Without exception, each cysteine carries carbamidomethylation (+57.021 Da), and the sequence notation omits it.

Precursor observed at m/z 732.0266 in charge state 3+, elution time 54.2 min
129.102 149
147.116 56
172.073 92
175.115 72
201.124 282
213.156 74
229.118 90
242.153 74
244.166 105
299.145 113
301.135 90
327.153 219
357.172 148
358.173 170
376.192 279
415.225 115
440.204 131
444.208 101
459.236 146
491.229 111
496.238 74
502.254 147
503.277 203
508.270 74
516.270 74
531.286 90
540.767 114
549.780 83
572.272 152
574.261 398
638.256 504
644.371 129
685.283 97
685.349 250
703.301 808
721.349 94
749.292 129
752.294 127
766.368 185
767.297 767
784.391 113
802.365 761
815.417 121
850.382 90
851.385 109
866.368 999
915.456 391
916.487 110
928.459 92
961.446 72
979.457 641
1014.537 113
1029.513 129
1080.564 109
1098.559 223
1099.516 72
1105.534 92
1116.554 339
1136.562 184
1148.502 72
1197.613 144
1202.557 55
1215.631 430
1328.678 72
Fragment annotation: 376.192 y3 +NSR | 491.229 y4 +D | 638.256 y5 +M(+15.99) | 767.297 y6 +E | 866.368 y7 +V | 979.457 y8 +I | 229.118 b2 +DL | 357.172 b3 +Q | 444.208 b4 +S | 572.272 b5 +Q | 685.349 b6 +I | 928.459 b8 +KD | 1029.513 b9 +T | 1116.554 b10 +S | 1215.631 b11 +V | 574.261 y5-CH4SO | 703.301 y6-CH4SO | 749.292 y6-H2O | 802.365 y7-CH4SO | 915.456 y8-CH4SO | 961.446 y8-H2O | 1098.559 b10-H2O | 1099.516 b10-NH3 | 549.780 b10-H2O²⁺ | 1197.613 b11-H2O | 201.124 a2
Leading candidate: DLQSQIKDTSVIVEM(+15.99)DNSR (prob. 99%)
Modified residues: oxidation on M15 | Molecular formula: C89H152N26O36S | Calculated monoisotopic mass: 2193.0583 Da | Precursor error: -0.2 ppm | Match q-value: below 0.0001 | Order taken from the database: D1-L2, K7-D8, N17-R19

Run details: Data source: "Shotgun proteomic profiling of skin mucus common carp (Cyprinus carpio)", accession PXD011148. Source species: Cyprinus carpio. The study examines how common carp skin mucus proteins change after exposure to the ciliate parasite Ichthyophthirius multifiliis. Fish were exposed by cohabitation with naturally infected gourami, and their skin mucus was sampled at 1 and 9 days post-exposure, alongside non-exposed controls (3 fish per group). Conditions of this sample: material: skin mucus; treatment: Ichthyophthirius multifiliis exposure by cohabitation; time: 1 day post-exposure; group: exposed 1 day. Enzyme: trypsin. MS/MS acquired on TripleTOF 5600.